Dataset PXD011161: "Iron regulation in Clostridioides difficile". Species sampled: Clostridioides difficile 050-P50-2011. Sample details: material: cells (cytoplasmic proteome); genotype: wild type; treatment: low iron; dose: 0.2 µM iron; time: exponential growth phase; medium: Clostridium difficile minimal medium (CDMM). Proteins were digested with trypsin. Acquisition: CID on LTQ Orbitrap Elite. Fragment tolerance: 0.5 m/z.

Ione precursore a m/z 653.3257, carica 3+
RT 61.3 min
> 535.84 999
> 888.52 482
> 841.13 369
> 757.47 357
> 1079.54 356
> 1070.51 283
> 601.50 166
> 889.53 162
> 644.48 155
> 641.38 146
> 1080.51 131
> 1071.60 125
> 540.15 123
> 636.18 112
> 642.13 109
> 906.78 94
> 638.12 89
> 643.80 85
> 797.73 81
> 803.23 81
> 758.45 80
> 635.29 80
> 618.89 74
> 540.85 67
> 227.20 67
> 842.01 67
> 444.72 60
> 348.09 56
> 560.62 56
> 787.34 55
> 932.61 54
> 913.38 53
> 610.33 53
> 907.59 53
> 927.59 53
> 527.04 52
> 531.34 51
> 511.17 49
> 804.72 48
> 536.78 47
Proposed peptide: KTSDVLLMPGEEFSYNK
Chance of being right: 0.90
Modifications: none | Theoretical neutral mass: 1956.9503 Da | Explained intensity: 57% | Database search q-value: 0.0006 | Precursor neutral mass: 1956.955 Da | Order taken from the database: K1-V5, P9-E11, E12-F13, S14-K17
Peaks accounted for: 511.17: y4 | 787.34: y6 | 1070.51: y9 | 535.84: y9(2+) | 601.50: y10(2+) | 531.34: b5 | 644.48: b6 | 757.47: b7 | 888.52: b8 | 444.72: b8(2+) | 641.38: y5-NH3 | 906.78: b16(2+) or y16-H2O(2+) | 758.45: b7 iso1 | 889.53: b8 iso1 | 1071.60: y9 iso1